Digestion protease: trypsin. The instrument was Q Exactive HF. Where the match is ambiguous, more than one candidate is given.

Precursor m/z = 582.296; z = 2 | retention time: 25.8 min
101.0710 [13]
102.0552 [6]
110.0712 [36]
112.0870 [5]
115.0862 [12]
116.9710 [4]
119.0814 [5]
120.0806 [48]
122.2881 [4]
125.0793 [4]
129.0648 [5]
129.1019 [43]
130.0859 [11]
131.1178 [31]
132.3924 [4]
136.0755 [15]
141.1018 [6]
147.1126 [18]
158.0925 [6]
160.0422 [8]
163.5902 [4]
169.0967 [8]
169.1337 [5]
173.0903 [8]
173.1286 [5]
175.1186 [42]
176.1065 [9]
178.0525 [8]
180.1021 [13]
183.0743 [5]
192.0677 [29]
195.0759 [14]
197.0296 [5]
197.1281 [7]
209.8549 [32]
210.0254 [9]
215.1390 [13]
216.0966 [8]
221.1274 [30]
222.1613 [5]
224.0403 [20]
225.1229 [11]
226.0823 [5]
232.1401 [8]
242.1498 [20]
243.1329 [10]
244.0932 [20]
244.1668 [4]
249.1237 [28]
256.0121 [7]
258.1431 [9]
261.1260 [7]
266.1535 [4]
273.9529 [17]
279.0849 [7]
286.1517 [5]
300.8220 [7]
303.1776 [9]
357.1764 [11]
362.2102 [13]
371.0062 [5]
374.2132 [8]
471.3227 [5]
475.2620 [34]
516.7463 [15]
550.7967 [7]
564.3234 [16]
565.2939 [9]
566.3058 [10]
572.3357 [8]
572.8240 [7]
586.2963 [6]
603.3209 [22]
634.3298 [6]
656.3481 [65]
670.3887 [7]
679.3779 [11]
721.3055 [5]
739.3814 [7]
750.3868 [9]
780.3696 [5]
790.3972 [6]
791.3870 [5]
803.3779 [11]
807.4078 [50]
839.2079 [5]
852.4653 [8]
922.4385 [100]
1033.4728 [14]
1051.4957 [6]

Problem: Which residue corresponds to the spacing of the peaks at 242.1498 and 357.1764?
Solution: Observed 115.0266, residue mass 115.0269, matched to aspartate (D).

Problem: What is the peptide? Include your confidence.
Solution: LQDGFQTAAGR [almost certain, 99%]

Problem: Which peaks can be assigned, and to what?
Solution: 922.44 [y9]; 807.41 [y8]; 120.08 [immonium F]; 175.12 [y1]; 475.26 [y5]; 603.32 [y6]; 242.15 [b2]; 516.75 [y10-H2O++]; 1033.47 [y10-NH3]; 101.07 [immonium Q]; 225.12 [b2-NH3]; 357.18 [b3]; 750.39 [y7]; 303.18 [y3]; 374.21 [y4]; 232.14 [y2]; 586.30 [y6-NH3]; 158.09 [y1-NH3]; 112.09 [immonium R-NH3]; 286.15 [y3-NH3]

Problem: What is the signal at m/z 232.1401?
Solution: The peak at m/z 232.1401 is the ion y2, which here means the last 2 residues (GR), charge 1+.

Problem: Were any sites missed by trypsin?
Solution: Zero.